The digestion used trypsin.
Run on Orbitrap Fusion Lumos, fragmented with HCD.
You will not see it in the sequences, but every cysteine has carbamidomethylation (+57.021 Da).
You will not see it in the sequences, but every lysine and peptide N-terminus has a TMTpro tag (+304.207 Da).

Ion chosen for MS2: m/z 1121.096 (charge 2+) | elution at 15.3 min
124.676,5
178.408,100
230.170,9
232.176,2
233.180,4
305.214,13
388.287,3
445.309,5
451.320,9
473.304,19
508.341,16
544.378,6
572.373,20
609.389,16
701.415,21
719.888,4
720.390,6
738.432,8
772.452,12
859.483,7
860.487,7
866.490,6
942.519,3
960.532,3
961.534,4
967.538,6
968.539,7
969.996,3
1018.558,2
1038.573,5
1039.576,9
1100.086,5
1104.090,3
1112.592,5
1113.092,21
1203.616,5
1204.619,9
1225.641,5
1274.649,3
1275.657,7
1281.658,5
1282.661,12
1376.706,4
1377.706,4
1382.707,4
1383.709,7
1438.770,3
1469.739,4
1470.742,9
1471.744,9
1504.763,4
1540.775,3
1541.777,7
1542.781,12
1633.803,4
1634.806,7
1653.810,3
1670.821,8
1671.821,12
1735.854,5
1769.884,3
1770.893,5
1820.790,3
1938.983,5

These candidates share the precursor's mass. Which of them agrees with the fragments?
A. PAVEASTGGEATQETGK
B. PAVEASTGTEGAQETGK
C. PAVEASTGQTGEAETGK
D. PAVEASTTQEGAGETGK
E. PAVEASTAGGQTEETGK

Candidate A. Matched b and y ion counts: 19 for A, 15 for B, 14 for C, 15 for D and 15 for E.

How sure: high
What each peak is: whole tag 305.214 | a2 445.309 | y1 451.320 | b2 473.304 | y2 508.341 | a3 544.378 | b3 572.373 | y3 609.389 | b4 701.415 | y4 738.432 | b5 772.452 | b6 859.483 | b6 iso1 860.487 | y5 866.490 | b7-18 942.519 | b7 960.532 | b7 iso1 961.534 | y6 967.538 | y7 1038.573 | p-17^2 1112.592 | b10 1203.616 | b11 1274.649 | y10 1281.658 | y11 1382.707 | y12 1469.739 | y13 1540.775